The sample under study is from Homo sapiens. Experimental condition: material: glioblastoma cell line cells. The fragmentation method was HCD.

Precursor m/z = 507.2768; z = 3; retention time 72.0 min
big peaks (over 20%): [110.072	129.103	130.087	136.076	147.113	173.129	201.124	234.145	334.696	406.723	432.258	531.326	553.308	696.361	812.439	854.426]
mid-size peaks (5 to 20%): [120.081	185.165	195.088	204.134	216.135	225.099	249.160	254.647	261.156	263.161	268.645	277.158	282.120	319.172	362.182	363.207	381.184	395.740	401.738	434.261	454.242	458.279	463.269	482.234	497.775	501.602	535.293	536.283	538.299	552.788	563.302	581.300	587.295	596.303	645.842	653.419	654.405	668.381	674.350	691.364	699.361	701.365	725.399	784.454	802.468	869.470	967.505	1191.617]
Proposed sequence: KTVSHLYQESISK
Confidence in the match: very strong
Other contenders: none
Precursor mass error: +2.9 ppm
Bond coverage: 12 of 12
Source protein: Protein TANC1 (TANC1, Q9C0D5)
Position in protein: 1821-1833
Measured neutral mass: 1518.809 Da
Matched peaks: y1-H2O at 129.103, TV-CO internal at 173.129, b7-NH3 at 812.439, b7-NH3^2+ at 406.723, immonium H at 110.072, y1 at 147.113, y2 at 234.145, TV internal at 201.124, y7 at 854.426, b5 at 553.308, immonium Y at 136.076, y12^2+ at 696.361, y1-NH3 at 130.087, p-NH3^3+ at 501.602, y6 at 691.364, y10^2+ at 596.303, y5 at 563.302, b5^2+ at 277.158, y8 at 967.505, y9^2+ at 552.788, y4 at 434.261, b5-NH3 at 536.283, y2-H2O at 216.135, SH internal at 225.099, b5-H2O at 535.293, b10^2+ at 587.295, y11^2+ at 645.842, b5-NH3^2+ at 268.645